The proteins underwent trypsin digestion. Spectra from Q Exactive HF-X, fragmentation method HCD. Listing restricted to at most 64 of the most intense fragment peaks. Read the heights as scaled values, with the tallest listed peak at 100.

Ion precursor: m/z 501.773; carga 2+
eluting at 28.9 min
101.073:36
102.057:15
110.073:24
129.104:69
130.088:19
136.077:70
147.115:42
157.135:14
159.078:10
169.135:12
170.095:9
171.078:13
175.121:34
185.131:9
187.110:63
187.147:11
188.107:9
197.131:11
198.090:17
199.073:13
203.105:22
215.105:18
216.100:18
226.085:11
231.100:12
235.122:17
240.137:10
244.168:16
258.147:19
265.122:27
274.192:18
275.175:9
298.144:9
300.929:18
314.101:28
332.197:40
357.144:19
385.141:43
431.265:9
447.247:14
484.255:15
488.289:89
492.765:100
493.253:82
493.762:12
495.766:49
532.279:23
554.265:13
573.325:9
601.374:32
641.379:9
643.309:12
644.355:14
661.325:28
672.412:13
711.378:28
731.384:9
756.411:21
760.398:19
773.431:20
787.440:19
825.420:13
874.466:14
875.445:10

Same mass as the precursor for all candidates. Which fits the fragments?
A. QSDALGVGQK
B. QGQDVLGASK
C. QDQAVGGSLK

Answer: A
b and y ions with a match: 10 for A, 2 for B and 2 for C.

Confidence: 0.99
Matched peaks:
y1: 147.115
y2: 275.175
y3: 332.197
y4: 431.265
y5: 488.289
y6: 601.374
y7: 672.412
y8: 787.440
y9: 874.466
b2: 216.100
y1-H2O: 129.104
y1-NH3: 130.088
y2-NH3: 258.147
b2-H2O: 198.090
b2-NH3: 199.073
b3-NH3: 314.101
b4-NH3: 385.141
b6-H2O: 554.265
a1: 101.073
a2: 188.107
precursor-H2O²⁺: 492.765
precursor-NH3²⁺: 493.253
int AL-CO: 157.135
int AL: 185.131